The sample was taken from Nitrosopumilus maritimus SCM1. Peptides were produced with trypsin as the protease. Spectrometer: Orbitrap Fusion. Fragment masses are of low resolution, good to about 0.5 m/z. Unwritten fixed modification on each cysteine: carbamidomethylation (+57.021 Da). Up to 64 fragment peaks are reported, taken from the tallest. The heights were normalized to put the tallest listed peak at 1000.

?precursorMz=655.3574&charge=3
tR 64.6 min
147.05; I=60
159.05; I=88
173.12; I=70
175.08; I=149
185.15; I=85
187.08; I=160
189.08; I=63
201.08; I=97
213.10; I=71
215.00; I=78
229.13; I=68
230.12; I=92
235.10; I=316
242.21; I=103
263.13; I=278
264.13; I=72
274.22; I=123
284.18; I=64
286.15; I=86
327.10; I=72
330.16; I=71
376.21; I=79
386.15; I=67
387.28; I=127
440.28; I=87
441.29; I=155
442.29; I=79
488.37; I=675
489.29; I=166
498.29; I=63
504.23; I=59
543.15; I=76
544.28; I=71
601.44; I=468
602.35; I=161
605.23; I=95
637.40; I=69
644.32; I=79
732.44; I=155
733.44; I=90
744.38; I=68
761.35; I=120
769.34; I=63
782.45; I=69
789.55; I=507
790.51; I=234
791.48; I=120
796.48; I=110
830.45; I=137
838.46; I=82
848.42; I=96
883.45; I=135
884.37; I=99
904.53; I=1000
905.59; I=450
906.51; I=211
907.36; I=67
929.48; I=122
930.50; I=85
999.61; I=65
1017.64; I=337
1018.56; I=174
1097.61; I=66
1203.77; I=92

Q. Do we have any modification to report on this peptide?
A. No modification to report.

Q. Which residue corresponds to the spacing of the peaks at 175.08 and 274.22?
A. The separation is 99.14, consistent with valine (V) at residue mass 99.07.

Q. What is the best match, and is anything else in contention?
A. DFIQTGVSVIDGMITLVR
Estimated confidence: 0.99
Not ruled out: none

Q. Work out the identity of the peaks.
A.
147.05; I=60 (?)
159.05; I=88 (?)
173.12; I=70 (?)
175.08; I=149 (y1)
185.15; I=85 (?)
187.08; I=160 (?)
189.08; I=63 (?)
201.08; I=97 (?)
213.10; I=71 (?)
215.00; I=78 (?)
229.13; I=68 (?)
230.12; I=92 (?)
235.10; I=316 (a2)
242.21; I=103 (?)
263.13; I=278 (b2)
264.13; I=72 (?)
274.22; I=123 (y2)
284.18; I=64 (?)
286.15; I=86 (?)
327.10; I=72 (?)
330.16; I=71 (?)
376.21; I=79 (b3)
386.15; I=67 (?)
387.28; I=127 (y3)
440.28; I=87 (?)
441.29; I=155 (?)
442.29; I=79 (?)
488.37; I=675 (y4)
489.29; I=166 (y4 iso1)
498.29; I=63 (?)
504.23; I=59 (b4)
543.15; I=76 (?)
544.28; I=71 (?)
601.44; I=468 (y5)
602.35; I=161 (?)
605.23; I=95 (b5)
637.40; I=69 (?)
644.32; I=79 (b6-H2O)
732.44; I=155 (y6)
733.44; I=90 (?)
744.38; I=68 (b7-NH3)
761.35; I=120 (b7)
769.34; I=63 (?)
782.45; I=69 (?)
789.55; I=507 (y7)
790.51; I=234 (y7 iso1)
791.48; I=120 (?)
796.48; I=110 (?)
830.45; I=137 (b8-H2O)
838.46; I=82 (?)
848.42; I=96 (b8)
883.45; I=135 (?)
884.37; I=99 (?)
904.53; I=1000 (y8)
905.59; I=450 (y8 iso1)
906.51; I=211 (?)
907.36; I=67 (?)
929.48; I=122 (b9-H2O)
930.50; I=85 (b9-H2O iso1)
999.61; I=65 (y9-H2O)
1017.64; I=337 (y9)
1018.56; I=174 (y9 iso1)
1097.61; I=66 (?)
1203.77; I=92 (y11)

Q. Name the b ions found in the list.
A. b2, b3, b4, b5, b7 and b8.

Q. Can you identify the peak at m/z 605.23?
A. The identity of the m/z 605.23 peak is b5: the first 5 residues (DFIQT), charge 1+.

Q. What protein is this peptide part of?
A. A-type ATP synthase subunit B (atpB, A9A2Q9), residues 130 to 147.

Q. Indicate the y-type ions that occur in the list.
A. y1, y2, y3, y4, y5, y6, y7, y8, y9 and y11.